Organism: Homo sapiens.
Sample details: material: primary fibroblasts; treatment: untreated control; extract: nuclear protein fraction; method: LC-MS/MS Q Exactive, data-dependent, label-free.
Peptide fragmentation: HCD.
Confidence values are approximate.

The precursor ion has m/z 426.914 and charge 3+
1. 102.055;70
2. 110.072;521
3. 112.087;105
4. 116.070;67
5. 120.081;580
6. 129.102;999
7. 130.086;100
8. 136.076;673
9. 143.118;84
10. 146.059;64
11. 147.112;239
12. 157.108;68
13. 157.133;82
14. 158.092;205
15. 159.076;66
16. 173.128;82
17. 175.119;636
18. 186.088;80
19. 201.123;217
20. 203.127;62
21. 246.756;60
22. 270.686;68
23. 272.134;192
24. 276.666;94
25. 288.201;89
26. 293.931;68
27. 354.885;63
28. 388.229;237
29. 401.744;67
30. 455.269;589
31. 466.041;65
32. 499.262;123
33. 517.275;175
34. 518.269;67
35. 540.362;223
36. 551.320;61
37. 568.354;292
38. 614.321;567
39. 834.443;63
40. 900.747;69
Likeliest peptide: ANIRLPPEVNR - 0.90
Formula: C55H95N19O16
Monoisotopic mass: 1277.7204 Da
Share of listed intensity explained: 44%
Backbone bonds with an ion: 7 of 10
Peak identities: 175.119 is y1 | 388.229 is y3 | 517.275 is y4 | 614.321 is y5 | 186.088 is b2 | 455.269 is b4 | 568.354 is b5 | 157.108 is y1-H2O | 272.134 is y2-NH3 | 499.262 is y4-H2O | 551.320 is b5-NH3 | 158.092 is a2 | 540.362 is a5 | 102.055 is immonium E | 112.087 is immonium R-NH3